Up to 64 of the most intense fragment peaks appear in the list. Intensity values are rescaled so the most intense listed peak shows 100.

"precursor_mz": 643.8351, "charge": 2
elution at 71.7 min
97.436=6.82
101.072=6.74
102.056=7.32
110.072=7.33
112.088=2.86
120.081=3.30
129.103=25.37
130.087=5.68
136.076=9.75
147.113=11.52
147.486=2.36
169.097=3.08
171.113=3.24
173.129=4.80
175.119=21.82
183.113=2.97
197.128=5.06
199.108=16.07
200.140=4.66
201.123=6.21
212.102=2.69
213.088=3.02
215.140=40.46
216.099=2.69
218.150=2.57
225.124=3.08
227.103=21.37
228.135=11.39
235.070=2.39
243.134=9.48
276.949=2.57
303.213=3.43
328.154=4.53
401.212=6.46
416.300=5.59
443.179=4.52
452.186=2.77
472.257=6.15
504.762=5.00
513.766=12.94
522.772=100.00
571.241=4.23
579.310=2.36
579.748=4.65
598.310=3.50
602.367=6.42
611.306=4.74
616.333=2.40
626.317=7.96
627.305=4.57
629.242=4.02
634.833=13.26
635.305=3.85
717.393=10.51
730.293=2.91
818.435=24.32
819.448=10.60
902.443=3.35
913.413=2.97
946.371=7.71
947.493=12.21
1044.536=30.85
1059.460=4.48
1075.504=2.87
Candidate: ELPETDADLKR, probability 99%
Modified residues: none; Error: +3.3 ppm; Matched intensity: 62%; Protein match: Histone PARylation factor 1 (Hpf1, Q8CFE2); Protein positions: 240-250; Species: Mus musculus
Assignments:
- y1, 175.119
- y2, 303.213
- y3, 416.300
- y5, 602.367
- y6, 717.393
- y7, 818.435
- y8, 947.493
- y9, 1044.536
- y9²⁺, 522.772
- y10²⁺, 579.310
- b2, 243.134
- y7-NH3²⁺, 401.212
- y9-H2O²⁺, 513.766
- b2-H2O, 225.124
- a1, 102.056
- a2, 215.140
- precursor-H2O²⁺, 634.833
- int PE-CO, 199.108
- int PE, 227.103
- int PET, 328.154
- int PETD, 443.179
- int PETDAD, 629.242
- immonium R-NH3, 112.088

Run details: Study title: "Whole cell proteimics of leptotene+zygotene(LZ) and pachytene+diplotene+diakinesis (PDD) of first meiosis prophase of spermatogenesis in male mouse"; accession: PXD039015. The sample analysed here came from Mus musculus. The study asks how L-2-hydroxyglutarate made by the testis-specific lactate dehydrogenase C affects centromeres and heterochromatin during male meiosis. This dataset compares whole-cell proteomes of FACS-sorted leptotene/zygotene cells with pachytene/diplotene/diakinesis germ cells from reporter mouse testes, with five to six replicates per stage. enzyme=trypsin. Setup: Q Exactive Plus, HCD.